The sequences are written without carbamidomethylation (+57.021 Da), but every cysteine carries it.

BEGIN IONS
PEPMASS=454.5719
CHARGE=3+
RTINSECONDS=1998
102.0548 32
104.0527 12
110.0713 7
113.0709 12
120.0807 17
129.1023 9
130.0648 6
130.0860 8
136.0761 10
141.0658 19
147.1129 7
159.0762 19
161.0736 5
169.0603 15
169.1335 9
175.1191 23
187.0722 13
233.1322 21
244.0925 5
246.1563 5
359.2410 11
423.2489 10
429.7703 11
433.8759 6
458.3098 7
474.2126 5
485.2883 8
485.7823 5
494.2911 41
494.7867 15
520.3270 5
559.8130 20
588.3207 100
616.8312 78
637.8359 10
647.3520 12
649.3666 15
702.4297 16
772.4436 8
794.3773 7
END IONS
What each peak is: 175.1191 -> y1; 246.1563 -> y2; 359.2410 -> y3; 458.3098 -> y4; 702.4297 -> y6; 429.7703 -> y7++; 494.2911 -> y8++; 559.8130 -> y9++; 588.3207 -> y10++; 616.8312 -> y11++; 187.0722 -> b2; 244.0925 -> b3; 485.2883 -> y8-H2O++; 485.7823 -> y8-NH3++; 169.0603 -> b2-H2O; 102.0548 -> a1; 159.0762 -> a2; 474.2126 -> GMER internal; 104.0527 -> Imm-M; 120.0807 -> Imm-F
ID: [Acetyl]-SGGMERPFVLAR
Match probability: 0.99
Modified residues: acetylation on the N-terminus | Theoretical neutral mass: 1360.6922 Da | Matched intensity: 69% | Bond coverage: 10 of 11 | From protein: Neutral alpha-glucosidase AB (GANAB, Q14697) | Taxon: Homo sapiens | Order not shown by the fragments: P7-F8

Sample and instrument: Sampled organism(s): Homo sapiens. Digestion of the proteins employed trypsin. Acquired with HCD fragmentation.